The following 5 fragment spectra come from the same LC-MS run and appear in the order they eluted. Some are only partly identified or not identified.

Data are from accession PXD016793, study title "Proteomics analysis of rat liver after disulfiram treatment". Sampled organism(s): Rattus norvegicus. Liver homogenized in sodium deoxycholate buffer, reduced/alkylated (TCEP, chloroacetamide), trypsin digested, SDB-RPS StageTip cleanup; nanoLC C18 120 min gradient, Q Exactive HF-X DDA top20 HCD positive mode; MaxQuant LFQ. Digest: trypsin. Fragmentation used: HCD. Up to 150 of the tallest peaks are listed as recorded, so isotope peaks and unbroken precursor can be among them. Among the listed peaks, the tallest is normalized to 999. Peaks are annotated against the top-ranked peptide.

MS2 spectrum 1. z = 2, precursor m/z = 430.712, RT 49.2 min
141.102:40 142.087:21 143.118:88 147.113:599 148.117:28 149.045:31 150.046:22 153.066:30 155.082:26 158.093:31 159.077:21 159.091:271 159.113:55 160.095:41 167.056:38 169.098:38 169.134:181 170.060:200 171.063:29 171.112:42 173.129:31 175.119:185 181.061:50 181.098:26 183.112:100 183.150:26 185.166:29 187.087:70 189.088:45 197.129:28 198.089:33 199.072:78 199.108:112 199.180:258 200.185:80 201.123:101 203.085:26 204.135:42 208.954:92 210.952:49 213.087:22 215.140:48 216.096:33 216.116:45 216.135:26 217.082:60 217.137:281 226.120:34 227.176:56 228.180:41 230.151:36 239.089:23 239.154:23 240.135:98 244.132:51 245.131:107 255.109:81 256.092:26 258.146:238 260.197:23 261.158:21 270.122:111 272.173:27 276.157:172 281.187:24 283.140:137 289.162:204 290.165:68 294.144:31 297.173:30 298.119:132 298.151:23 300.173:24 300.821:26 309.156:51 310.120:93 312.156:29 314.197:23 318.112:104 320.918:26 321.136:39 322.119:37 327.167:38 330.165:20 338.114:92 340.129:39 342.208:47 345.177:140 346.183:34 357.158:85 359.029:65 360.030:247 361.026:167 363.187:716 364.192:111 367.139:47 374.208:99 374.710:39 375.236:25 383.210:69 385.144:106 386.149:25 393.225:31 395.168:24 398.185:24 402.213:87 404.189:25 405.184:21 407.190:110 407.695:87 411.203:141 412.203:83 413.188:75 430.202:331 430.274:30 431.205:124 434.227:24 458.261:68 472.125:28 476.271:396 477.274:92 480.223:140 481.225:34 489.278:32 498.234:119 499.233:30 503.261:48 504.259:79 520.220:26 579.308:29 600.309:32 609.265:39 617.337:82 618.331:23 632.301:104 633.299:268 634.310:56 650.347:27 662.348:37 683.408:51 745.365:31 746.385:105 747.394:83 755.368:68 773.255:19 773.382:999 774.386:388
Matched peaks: 773.382 y6; 363.187 y3; 147.113 y1; 476.271 y4; 774.386 y6 M+1; 159.091 W immonium; 258.146 y2-18; 276.157 y2; 411.203 int Q(-nh3)WL; 480.223 b4-18; 345.177 y3-18; 298.119 int Q(-nh3)W; 498.234 b4; 364.192 y3 M+1; 270.122 int Q(-nh3)W-28; 201.123 int LS; 183.112 int LS-18; 477.274 y4 M+1; 357.158 a3; 412.203 int Q(-nh3)WL M+1; 199.072 b2; 755.368 y6-18; 458.261 y4-18; 217.082 int SE; 181.061 b2-18; 367.139 b3-18; 189.088 int SE-28; 160.095 W immonium M+1; 662.348 y5; 481.225 b4-18 M+1; 346.183 y3-18 M+1; 173.129 int LS-28; 499.233 b4 M+1; 312.156 int LSE-18; 148.117 y1 M+1; 272.173 int WL-28; 300.173 int WL; 330.165 int LSE
What it could be:
#1 SQ(-nh3)WLSEK, 0.70
#2 something unlisted, 0.30
Neutral mass: 859.409 Da

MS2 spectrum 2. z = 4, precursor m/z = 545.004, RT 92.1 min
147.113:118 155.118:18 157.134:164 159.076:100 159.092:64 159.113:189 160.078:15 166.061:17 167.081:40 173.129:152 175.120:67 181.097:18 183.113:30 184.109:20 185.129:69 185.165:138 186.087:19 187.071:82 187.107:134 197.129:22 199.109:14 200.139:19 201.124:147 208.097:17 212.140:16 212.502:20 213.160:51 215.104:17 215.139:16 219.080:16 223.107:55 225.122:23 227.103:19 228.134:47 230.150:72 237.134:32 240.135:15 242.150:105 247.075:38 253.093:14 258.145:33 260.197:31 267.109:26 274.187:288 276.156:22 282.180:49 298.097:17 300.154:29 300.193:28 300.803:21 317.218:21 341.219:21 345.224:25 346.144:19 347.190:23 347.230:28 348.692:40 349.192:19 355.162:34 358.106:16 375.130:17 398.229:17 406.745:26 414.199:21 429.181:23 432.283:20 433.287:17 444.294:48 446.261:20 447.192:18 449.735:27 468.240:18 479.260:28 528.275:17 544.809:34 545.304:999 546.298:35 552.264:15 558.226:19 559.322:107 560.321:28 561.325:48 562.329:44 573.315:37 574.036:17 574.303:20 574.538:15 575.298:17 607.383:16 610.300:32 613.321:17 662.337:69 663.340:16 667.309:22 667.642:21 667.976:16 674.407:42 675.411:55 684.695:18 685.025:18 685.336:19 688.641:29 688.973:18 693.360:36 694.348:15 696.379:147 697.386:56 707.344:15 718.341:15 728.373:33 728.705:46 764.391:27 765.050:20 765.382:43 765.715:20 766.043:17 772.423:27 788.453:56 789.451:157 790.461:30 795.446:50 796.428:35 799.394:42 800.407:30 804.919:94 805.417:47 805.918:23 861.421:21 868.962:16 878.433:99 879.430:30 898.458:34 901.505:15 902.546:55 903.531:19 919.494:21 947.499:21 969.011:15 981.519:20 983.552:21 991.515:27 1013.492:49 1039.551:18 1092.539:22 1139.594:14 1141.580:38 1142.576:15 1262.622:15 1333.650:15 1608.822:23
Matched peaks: 173.129 a2; 201.124 b2; 696.379 y6; 559.322 y5; 175.120 y1; 159.092 W immonium; 697.386 y6 M+1; 795.446 y7; 444.294 y4; 348.692 y6^2; 183.113 b2-18; 688.641 y17^3; 560.321 y5 M+1; 345.224 y3; 981.519 y8; 349.192 y6^2 M+1; 685.336 y12-18^2; 688.973 y17^3 M+1; 398.229 y7^2; 694.348 y12^2; 1139.594 y10
What it could be:
#1 ISYC(cam)HETM(ox)TGWVHDVLGR, 0.95
Calculated mass: 2175.9830 Da | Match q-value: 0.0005 | Neutral mass: 2175.987 Da

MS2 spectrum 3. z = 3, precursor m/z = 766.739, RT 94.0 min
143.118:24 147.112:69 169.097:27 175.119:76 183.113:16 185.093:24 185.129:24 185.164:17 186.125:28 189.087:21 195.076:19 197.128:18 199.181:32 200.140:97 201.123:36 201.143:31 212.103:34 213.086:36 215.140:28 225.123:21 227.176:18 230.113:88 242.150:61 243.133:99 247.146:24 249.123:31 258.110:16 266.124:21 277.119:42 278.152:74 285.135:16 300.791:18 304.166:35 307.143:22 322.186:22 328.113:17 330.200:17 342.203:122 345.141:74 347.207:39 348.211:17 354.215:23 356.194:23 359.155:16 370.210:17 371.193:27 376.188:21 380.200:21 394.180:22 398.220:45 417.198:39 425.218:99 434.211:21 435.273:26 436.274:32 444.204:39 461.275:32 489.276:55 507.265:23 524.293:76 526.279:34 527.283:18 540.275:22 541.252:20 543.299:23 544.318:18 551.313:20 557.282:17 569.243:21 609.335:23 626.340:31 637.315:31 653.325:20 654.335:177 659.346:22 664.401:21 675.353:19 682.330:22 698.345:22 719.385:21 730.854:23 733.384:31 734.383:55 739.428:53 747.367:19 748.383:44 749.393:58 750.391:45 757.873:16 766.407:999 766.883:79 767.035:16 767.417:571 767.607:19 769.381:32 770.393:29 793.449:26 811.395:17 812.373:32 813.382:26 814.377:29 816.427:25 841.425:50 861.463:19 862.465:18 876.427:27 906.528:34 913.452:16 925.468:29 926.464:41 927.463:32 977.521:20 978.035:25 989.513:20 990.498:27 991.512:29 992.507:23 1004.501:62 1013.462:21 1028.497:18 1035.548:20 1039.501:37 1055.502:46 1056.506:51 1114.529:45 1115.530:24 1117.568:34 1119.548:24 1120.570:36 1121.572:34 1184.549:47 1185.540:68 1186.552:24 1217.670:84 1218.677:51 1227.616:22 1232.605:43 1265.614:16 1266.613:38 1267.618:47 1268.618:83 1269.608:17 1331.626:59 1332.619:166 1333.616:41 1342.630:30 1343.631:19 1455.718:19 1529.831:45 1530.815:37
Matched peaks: 230.113 b2; 1217.670 y10; 345.141 b3; 147.112 y1; 1218.677 y10 M+1; 1529.831 y13; 213.086 b2-17; 906.528 y7; 212.103 b2-18; 769.381 b7; 793.449 y6; 609.335 y10^2; 698.345 b6; 664.401 y5; 376.188 b7-18^2; 551.313 y4; 328.113 b3-17
What it could be:
#1 TQDPAK(cam)APNTPDVLEIEFKK, 0.40
#2 something unlisted, 0.60
Neutral mass: 2297.195 Da

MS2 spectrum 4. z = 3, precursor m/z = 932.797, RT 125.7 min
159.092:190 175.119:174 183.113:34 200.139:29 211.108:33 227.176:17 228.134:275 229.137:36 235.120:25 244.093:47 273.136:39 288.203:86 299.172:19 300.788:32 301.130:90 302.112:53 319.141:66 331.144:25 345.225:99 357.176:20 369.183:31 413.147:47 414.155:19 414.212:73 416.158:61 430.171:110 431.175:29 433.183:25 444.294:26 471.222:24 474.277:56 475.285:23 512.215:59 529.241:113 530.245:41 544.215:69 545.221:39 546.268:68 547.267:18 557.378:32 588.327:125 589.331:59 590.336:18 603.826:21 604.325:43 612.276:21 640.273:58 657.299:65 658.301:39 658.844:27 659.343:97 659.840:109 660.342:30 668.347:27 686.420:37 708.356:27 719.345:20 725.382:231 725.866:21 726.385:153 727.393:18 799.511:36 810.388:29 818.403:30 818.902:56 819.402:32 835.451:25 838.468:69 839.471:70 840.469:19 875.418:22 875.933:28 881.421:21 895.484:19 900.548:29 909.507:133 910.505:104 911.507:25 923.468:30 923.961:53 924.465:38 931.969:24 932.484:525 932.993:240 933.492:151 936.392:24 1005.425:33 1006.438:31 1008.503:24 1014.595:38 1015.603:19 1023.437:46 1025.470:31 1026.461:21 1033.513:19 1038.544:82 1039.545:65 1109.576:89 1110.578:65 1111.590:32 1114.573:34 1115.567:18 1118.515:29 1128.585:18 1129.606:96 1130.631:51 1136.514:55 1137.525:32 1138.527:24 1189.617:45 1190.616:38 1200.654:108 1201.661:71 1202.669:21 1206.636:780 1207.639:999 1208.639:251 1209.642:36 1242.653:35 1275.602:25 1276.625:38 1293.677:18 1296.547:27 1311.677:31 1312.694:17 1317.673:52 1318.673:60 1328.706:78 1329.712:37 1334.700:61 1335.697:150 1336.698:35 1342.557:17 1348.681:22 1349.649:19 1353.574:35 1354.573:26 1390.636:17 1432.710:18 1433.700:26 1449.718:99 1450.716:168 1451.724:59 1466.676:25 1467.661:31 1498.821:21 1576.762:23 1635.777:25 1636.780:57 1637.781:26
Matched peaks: 175.119 y1; 1200.654 y11; 345.225 y3; 1129.606 y10; 288.203 y2; 1328.706 y12; 1201.661 y11 M+1; 512.215 b9^2; 640.273 b11-17^2; 1136.514 b10; 1023.437 b9; 1014.595 y9; 686.420 y6; 1329.712 y12 M+1; 799.511 y7; 1353.574 b12; 1005.425 b9-18; 557.378 y5; 1137.525 b10 M+1; 1311.677 y12-17; 1118.515 b10-18; 900.548 y8; 1296.547 b11; 444.294 y4; 1354.573 b12 M+1; 1466.676 b13; 235.120 b2; 1138.527 b10 M+2; 936.392 b8; 1498.821 y14; 1202.669 y11 M+2; 719.345 b6; 1015.603 y9 M+1
What it could be:
#1 HPELQNC(cam)GSLC(cam)GLQADNTLELVGLR selected as M+2, 0.99
Calculated mass: 2793.3538 Da | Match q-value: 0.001 | Neutral mass: 2795.369 Da (M+2 peak)

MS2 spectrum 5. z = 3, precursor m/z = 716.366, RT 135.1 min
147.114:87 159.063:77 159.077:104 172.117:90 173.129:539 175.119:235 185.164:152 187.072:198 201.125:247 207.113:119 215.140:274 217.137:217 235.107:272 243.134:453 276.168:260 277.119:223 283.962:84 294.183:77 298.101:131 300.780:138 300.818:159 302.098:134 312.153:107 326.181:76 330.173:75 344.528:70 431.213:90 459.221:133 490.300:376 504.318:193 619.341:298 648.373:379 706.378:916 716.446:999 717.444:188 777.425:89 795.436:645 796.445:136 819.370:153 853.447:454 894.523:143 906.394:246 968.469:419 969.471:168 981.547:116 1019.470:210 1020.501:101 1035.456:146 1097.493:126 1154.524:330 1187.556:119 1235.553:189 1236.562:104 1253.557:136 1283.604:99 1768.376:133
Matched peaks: 795.436 y7; 173.129 a2; 648.373 y6; 201.125 b2; 906.394 b9; 1019.470 b10; 504.318 y4; 1235.553 b12-18; 894.523 y8; 796.445 y7 M+1; 1253.557 b12; 302.098 int GDE; 981.547 y9; 1236.562 b12-18 M+1; 777.425 y7-18; 147.114 y1
What it could be:
#1 TVIGD(-h2o)HGDELFSVFGSPFLK, 0.10
#2 TVIGD(-h2o)HGDEIFSVFGSPFLK, 0.10
#3 TVIGDHGD(-h2o)ELFSVFGSPFLK, 0.10
#4 something unlisted, 0.70
Neutral mass: 2146.076 Da